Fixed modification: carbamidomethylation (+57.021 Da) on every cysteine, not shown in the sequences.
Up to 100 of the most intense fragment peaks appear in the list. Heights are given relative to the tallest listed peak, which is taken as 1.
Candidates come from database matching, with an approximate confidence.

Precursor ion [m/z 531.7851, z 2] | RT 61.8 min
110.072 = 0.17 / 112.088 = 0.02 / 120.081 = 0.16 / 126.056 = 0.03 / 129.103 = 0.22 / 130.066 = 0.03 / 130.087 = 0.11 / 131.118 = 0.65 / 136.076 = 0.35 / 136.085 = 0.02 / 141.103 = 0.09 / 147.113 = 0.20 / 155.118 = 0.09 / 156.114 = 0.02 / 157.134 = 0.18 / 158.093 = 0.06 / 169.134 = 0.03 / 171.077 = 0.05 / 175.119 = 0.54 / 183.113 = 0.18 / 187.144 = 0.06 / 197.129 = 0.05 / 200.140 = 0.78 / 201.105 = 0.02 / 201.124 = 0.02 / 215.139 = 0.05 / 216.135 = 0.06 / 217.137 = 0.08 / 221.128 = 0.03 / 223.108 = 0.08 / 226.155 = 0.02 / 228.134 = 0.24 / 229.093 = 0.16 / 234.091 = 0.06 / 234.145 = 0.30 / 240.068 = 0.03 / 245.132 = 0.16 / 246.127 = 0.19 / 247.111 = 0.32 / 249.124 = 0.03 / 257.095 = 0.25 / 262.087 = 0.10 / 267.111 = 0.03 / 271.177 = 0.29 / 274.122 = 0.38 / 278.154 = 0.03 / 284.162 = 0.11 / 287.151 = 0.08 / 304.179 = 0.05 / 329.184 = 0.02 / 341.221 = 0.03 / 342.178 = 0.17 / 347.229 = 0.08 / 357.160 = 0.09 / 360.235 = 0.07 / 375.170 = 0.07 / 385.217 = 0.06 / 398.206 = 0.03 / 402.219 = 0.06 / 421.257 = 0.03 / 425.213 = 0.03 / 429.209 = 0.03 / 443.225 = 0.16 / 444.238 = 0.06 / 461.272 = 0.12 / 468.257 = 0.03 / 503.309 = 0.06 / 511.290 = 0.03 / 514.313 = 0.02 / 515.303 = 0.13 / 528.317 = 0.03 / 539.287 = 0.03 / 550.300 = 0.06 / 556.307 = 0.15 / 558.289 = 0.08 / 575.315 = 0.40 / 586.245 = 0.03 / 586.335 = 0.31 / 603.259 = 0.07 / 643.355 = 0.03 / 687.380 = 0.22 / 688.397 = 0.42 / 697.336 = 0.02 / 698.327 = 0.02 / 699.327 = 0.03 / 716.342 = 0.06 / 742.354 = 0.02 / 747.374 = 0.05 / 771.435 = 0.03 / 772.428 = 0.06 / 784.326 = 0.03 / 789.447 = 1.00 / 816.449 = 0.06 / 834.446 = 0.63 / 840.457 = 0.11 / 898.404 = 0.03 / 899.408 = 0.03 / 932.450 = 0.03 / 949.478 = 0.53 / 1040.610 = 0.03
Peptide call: ICTINNISK, probability 99%
Modified residues: only the fixed ones; Molecular formula: C44H79N13O15S; Monoisotopic mass: 1061.5539 Da; Intensity explained: 36%; Measured neutral mass: 1061.556 Da
What each peak is: 129.103 (y1-H2O); 130.087 (y1-NH3); 147.113 (y1); 216.135 (y2-H2O); 234.145 (y2); 246.127 (a2); 274.122 (b2); 329.184 (int. TIN); 342.178 (int. INN); 347.229 (y3); 357.160 (b3-H2O); 375.170 (b3); 429.209 (int. NNIS); 443.225 (int. TINN); 461.272 (y4); 558.289 (y5-NH3); 575.315 (y5); 688.397 (y6); 698.327 (b6-H2O); 716.342 (b6); 771.435 (y7-H2O); 789.447 (y7); 932.450 (y8-NH3); 949.478 (y8)

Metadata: The sample under study is from Homo sapiens. Sample details: strain: HEK293T; material: cells; method: Q Exactive, data-dependent MS/MS. The data were collected using HCD fragmentation.